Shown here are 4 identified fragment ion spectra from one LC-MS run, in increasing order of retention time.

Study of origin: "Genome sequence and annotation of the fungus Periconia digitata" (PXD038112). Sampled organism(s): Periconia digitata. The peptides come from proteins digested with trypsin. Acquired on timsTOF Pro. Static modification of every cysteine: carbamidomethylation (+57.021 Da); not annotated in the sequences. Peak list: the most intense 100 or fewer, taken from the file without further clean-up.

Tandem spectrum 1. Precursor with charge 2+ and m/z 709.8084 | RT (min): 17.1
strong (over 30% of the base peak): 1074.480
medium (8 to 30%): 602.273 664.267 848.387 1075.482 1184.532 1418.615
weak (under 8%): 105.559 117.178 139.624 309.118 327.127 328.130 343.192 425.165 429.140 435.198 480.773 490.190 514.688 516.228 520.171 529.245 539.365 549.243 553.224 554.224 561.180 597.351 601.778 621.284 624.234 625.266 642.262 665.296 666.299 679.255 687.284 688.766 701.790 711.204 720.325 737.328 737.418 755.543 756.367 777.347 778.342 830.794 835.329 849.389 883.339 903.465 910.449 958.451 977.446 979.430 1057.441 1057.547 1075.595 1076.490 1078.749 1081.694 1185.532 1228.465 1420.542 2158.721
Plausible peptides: {"ESQPEALDNMER": 0.99}
Elemental formula: C56H91N17O24S
Precursor mass error: -8.5 ppm
Annotation:
y3 +MER: 435.198
y4 +N: 549.243
y5 +D: 664.267
y6 +L: 777.347
y7 +A: 848.387
y8 +E: 977.446
y9 +P: 1074.480
y10 2+ +Q: 601.778
b6: 642.262
y9-NH3: 1057.441
y10-H2O: 1184.532
b3-H2O: 327.127
b4-NH3: 425.165
b5-H2O: 553.224
b7-H2O: 737.328
prec: 1418.615
b3-H2O 13C: 328.130
b5-H2O 13C: 554.224
y7 13C: 849.389
y9 13C: 1075.482
y9 13C2: 1076.490
y10-H2O 13C: 1185.532

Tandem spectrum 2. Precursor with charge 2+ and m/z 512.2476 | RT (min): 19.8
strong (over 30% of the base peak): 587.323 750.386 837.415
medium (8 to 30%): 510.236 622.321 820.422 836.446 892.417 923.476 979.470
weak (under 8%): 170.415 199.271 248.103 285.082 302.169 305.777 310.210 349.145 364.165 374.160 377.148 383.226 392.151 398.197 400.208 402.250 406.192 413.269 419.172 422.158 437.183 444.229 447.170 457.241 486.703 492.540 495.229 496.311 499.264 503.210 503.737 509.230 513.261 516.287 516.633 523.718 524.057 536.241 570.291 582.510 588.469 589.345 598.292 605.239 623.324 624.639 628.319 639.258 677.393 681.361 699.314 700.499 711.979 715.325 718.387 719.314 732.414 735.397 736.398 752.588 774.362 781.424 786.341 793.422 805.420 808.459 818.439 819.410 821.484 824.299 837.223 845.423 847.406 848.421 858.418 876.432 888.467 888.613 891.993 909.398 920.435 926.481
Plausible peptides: {"WSYANLNR": 0.99}
Elemental formula: C46H66N14O13
Precursor mass error: -12.4 ppm
Annotation:
y4: 516.287
y5 +A: 587.323
y6 +Y: 750.386
y7 +S: 837.415
b3 +WSY: 437.183
y4-NH3: 499.264
y5-NH3: 570.291
y7-H2O: 819.410
b3-H2O: 419.172
b5-NH3: 605.239
prec-NH3 2+: 503.737

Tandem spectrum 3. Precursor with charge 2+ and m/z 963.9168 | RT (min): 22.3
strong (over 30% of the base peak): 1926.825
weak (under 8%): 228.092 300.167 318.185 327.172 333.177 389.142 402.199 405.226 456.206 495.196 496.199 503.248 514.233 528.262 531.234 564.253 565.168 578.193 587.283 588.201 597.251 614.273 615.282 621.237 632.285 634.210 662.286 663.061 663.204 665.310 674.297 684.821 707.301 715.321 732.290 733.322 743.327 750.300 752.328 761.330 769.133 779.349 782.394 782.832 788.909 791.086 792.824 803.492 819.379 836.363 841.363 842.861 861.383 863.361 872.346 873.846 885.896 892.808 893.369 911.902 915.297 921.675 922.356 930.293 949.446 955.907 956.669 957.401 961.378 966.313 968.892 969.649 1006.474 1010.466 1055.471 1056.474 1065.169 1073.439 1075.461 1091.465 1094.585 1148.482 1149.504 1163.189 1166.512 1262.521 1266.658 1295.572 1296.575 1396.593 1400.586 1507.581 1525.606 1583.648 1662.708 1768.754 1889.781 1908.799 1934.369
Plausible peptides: {"SASVGETECGIGNTCAWK": 0.90}
Elemental formula: C78H123N23O30S2
Precursor mass error: -3.0 ppm
Annotation:
y4: 564.253
y5 +T: 665.310
y6 +N: 779.349
y7 +G: 836.363
y8 +I: 949.446
y9 +G: 1006.474
y10 +C: 1166.512
y12 +TE: 1396.593
y15 2+ +VGE: 841.363
y16 +S: 1768.754
b5: 402.199
b6 +E: 531.234
b7 +T: 632.285
b8 +E: 761.330
b11 +CGI: 1091.465
b12 +G: 1148.482
b13 +N: 1262.521
y14-H2O 2+: 782.832
y17-NH3 2+: 911.902
b7-H2O: 614.273
b8-H2O: 743.327
b11-H2O: 1073.439
prec: 1926.825

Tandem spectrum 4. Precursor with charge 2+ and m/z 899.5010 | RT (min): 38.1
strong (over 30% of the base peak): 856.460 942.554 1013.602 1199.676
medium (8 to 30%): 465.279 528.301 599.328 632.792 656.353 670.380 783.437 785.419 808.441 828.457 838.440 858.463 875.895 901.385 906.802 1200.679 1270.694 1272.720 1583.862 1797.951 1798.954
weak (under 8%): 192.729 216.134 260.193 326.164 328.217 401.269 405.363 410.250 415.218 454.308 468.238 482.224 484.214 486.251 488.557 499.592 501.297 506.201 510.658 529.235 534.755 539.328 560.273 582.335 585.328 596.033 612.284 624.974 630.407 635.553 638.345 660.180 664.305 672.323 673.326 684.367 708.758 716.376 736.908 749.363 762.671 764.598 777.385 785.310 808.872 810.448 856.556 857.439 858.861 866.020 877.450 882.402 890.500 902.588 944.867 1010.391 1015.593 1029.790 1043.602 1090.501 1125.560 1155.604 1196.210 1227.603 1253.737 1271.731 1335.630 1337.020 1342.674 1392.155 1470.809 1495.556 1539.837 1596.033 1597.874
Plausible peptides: {"TLIAEAWAPTNSLGLIK": 0.99}
Elemental formula: C83H136N20O24
Precursor mass error: -9.0 ppm
Annotation:
y2 +IK: 260.193
y6: 630.407
y9 +PTN: 942.554
y10 +A: 1013.602
y11 +W: 1199.676
y12 +A: 1270.694
y14 +AE: 1470.809
y15 +I: 1583.862
b3 +TLI: 328.217
b5 +AE: 528.301
b6 +A: 599.328
b7 +W: 785.419
b8 +A: 856.460
y15-H2O 2+: 783.437
b8-H2O: 838.440
a8: 828.457
prec-H2O 2+: 890.500
y11 13C: 1200.679